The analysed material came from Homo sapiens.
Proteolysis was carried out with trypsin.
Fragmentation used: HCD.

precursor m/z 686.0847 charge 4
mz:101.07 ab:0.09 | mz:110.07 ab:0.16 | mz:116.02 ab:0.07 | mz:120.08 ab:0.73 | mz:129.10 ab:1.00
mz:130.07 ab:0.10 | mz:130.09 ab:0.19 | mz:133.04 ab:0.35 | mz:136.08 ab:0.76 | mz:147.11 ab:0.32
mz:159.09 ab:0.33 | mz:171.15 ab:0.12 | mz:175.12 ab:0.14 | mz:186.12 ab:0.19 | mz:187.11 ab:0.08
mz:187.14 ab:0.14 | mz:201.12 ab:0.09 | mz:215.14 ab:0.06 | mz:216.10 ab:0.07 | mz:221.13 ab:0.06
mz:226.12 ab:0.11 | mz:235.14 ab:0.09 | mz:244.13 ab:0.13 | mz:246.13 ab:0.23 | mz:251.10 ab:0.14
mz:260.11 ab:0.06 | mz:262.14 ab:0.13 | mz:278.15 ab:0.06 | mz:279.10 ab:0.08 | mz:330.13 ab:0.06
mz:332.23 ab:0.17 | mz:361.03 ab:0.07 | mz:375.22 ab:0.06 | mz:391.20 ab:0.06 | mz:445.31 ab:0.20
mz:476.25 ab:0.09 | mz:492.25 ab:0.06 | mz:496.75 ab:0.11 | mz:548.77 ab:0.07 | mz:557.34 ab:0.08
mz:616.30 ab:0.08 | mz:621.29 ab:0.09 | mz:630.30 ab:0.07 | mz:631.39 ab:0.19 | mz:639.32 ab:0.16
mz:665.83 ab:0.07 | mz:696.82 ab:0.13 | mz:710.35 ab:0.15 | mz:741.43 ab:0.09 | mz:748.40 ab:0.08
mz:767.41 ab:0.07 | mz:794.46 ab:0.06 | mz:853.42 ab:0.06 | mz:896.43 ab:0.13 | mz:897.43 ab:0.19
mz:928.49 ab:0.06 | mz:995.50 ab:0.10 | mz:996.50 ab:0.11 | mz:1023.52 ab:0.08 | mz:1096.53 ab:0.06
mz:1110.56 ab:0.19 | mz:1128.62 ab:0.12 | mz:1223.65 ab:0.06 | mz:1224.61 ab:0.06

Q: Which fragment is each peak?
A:
* 147.11 = y1 +K
* 332.23 = y3 +GK
* 445.31 = y4 +L
* 631.39 = y5 +W
* 794.46 = y6 +Y
* 1023.52 = y8 +DN
* 1110.56 = y9 +S
* 1223.65 = y10 +I
* 244.13 = b2 +KD
* 492.25 = b4 +TF
* 639.32 = b5 +F
* 767.41 = b6 +K
* 1096.53 = b9 +DVD
* 548.77 = b9^2
* 630.30 = b10^2 +Y
* 129.10 = y1-H2O
* 130.09 = y1-NH3
* 226.12 = b2-H2O
* 186.12 = int GK
* 201.12 = int IS
* 251.10 = int DY-CO
* 260.11 = int VC[Carbamidomethyl]
* 279.10 = int DY
* 330.13 = int DVD
* 391.20 = int FKD
* 120.08 = imm. F
* 133.04 = imm. C(cam)
* 136.08 = imm. Y
* 159.09 = imm. W

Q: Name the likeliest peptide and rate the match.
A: KDTFFKDVDYVC[Carbamidomethyl]ISDNYWLGKK
Estimated confidence: secure, 99%

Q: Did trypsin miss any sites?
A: Total missed: 3 (after K1, K6 and K21).

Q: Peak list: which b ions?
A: b2, b4, b5, b6, b9 and b10.